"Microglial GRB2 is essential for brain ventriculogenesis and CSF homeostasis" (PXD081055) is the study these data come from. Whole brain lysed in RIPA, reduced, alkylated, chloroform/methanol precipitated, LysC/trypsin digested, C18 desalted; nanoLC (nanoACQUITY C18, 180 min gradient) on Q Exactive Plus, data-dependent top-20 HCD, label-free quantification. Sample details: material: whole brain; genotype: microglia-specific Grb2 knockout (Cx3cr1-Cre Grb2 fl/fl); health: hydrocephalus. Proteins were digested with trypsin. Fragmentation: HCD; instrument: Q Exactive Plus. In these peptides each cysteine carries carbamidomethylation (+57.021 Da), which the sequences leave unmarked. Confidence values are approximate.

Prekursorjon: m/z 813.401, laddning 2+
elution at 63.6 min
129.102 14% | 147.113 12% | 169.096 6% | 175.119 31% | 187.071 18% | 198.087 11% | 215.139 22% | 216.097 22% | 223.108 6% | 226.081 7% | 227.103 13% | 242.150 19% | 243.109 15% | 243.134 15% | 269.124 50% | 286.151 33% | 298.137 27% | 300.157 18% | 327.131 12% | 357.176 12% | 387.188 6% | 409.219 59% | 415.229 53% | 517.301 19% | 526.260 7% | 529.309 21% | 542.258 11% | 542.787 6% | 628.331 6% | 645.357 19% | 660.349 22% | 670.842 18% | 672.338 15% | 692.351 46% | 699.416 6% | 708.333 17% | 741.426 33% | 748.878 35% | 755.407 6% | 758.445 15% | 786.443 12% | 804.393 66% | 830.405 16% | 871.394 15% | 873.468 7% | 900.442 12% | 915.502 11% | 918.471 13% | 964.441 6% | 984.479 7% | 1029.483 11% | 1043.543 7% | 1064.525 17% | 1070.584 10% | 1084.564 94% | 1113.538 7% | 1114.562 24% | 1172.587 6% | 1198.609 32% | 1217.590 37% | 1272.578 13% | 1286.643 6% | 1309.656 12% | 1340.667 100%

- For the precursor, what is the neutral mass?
  It comes to 1624.787 Da, via (m/z − 1.00728) × 2.

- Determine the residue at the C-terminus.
  R, arginine.

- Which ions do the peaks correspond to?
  [(175.119, "y1"), (409.219, "y3"), (708.333, "y6"), (871.394, "y7"), (984.479, "y8"), (748.878, "y13^2+"), (286.151, "b2"), (755.407, "b7"), (918.471, "b8"), (1217.590, "b11"), (269.124, "b2-NH3"), (804.393, "p-H2O^2+"), (357.176, "internal PTSA")]

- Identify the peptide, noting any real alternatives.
  1) ERPTSAIYPSDSFR (very high, 99%)
Likely interfering peptide: DAIQNPNDIQLQEK [z=2] - y1 147.113, b2 187.071, b3 300.157, y4 517.301, b5 542.258, y5 645.357, y6 758.445, y7 873.468, y9 1084.564, y10 1198.609